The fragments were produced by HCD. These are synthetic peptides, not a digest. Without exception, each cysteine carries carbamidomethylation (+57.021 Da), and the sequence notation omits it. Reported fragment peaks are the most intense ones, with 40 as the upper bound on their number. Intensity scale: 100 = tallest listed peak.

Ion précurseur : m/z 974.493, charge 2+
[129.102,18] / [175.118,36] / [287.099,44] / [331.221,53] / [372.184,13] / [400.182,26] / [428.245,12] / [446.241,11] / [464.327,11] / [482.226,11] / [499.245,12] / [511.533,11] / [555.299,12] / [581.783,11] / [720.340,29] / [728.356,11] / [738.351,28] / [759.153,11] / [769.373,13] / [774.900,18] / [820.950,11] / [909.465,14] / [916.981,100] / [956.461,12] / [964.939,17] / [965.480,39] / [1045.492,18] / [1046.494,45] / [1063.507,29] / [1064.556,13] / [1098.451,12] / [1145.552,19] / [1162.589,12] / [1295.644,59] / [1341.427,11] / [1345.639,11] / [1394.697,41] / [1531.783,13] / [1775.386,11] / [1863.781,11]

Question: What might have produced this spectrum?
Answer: DNGIVSSLVPLDYEDRR [very strong]

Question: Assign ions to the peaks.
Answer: y1 (175.118), b3 (287.099), y2 (331.221), a4 (372.184), b4 (400.182), y3-H2O (428.245), y3 (446.241), b5-NH3 (482.226), b5 (499.245), y5-H2O (720.340), y5 (738.351), b8-NH3 (769.373), y13(2+) (774.900), y16(2+) (916.981), p-H2O(2+) (965.480), y8-H2O (1045.492), y8-NH3 (1046.494), y8 (1063.507), y9-NH3 (1145.552), y9 (1162.589), y13-NH3 (1531.783)

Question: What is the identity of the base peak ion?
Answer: The m/z 916.981 peak is y16(2+), meaning the last 16 residues (NGIVSSLVPLDYEDRR), charge 2+.

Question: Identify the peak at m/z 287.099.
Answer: m/z 287.099 corresponds to b3, i.e. the first 3 residues (DNG), charge 1+.

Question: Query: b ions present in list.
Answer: b3, b4 and b5.